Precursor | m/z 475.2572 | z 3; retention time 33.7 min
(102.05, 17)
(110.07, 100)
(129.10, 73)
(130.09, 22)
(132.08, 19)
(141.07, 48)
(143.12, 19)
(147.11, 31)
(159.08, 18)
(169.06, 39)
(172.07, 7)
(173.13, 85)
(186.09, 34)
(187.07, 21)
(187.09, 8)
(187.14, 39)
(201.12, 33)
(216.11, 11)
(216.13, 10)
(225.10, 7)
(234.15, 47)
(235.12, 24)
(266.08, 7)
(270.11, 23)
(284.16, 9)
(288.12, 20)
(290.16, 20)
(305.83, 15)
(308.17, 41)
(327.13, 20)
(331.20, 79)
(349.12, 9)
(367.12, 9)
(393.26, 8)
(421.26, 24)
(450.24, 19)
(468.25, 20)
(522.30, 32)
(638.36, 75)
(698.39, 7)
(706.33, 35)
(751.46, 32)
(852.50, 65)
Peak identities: 147.11 is y1; 234.15 is y2; 331.20 is y3; 468.25 is y4; 638.36 is y6; 751.46 is y7; 852.50 is y8; 186.09 is b2; 129.10 is y1-H2O; 130.09 is y1-NH3; 216.13 is y2-H2O; 450.24 is y4-H2O; 169.06 is b2-NH3; 225.10 is b3-H2O; 159.08 is internal GE-CO; 172.07 is internal NG; 173.13 is internal TV-CO; 187.07 is internal GE; 201.12 is internal TV; 235.12 is internal HP; 270.11 is internal GET-H2O; 288.12 is internal GET; 308.17 is internal GIH; 421.26 is internal IGIH; 102.05 is immonium E; 110.07 is immonium H
Best hit: ANGETVTIGIHPSK [firm, 99%]
Formula: C61H102N18O21; Bond coverage: 8 of 13; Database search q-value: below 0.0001; Measured neutral mass: 1422.750 Da; Order not fixed by the main ion series: A1-N2, G3-V6, G9-I10

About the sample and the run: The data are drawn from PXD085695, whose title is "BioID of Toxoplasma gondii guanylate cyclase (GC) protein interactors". The biological source of the sample is Toxoplasma gondii RH. Sample conditions: strain: RH; material: tachyzoites (purified from human foreskin fibroblasts); treatment: biotin 160 µM; time: 18 h; medium: D10 medium on human foreskin fibroblasts; extract: streptavidin pull-down of biotinylated proteins, on-bead trypsin digest. Digestion was done with trypsin. MS instrument: Q Exactive.